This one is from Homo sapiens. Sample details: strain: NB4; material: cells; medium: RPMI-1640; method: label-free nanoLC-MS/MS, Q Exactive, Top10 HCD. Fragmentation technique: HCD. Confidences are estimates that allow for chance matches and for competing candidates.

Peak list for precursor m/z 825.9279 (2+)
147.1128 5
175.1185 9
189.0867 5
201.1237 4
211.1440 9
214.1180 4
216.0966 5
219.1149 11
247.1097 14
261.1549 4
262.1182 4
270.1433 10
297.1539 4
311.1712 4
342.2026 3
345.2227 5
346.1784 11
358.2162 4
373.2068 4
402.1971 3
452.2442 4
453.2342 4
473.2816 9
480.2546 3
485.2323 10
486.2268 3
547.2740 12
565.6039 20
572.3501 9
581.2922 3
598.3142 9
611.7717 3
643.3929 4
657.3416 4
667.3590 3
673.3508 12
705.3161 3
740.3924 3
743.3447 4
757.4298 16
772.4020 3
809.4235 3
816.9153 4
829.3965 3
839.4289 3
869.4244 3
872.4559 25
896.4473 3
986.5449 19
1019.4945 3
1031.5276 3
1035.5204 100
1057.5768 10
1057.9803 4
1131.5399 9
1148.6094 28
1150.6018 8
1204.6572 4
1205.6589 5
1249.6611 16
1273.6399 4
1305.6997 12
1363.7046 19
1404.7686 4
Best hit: TSVNTIYDNAVQGLR
Certainty: near certain, 99%
PTMs: none
Monoisotopic mass: 1649.8373 Da
Mass error: +2.4 ppm
Explained intensity: 54%
Species: Homo sapiens
Precursor neutral mass: 1649.841 Da
Residues whose order the peaks leave open: T1-S2, G13-L14
Fragment annotation:
175.1185  y1
189.0867  b2
214.1180  int. VN
216.0966  int. NT
270.1433  b3-H2O
345.2227  y3
402.1971  b4
473.2816  y4
485.2323  b5-H2O
572.3501  y5
598.3142  b6-H2O
643.3929  y6
673.3508  y12-H2O++
757.4298  y7
816.9153  precursor-H2O++
872.4559  y8
1035.5204  y9
1148.6094  y10
1249.6611  y11
1363.7046  y12